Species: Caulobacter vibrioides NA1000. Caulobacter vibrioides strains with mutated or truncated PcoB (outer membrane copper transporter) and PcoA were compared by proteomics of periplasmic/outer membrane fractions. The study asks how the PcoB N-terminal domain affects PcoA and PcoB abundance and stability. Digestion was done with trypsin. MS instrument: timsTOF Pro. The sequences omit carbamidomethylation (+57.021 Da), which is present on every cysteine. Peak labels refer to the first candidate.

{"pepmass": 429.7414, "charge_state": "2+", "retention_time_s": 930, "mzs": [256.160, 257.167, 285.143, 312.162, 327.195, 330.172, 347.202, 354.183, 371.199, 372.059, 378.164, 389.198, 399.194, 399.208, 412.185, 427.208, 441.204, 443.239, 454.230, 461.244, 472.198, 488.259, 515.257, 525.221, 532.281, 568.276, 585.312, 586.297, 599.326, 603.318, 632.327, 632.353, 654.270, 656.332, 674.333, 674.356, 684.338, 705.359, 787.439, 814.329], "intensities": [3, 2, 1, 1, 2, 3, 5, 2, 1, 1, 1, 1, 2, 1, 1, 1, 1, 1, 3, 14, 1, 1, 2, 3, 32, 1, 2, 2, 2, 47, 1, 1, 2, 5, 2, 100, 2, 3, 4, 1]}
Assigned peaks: y(3)-NH3 (330.172) | y(3) (347.202) | y(4) (461.244) | y(5)-NH3 (515.257) | y(5) (532.281) | y(6)-H2O (585.312) | y(6)-NH3 (586.297) | y(6) (603.318) | y(7) (674.356) | y(8) (787.439)
Call: ALAAANATR - 99%
PTMs: none
Elemental formula: C35H63N13O12
Monoisotopic mass: 857.4719 Da
Precursor mass error: -4.3 ppm
Taxon: Caulobacter vibrioides
Precursor neutral mass: 857.468 Da
Residues the ladder does not order: A7-R9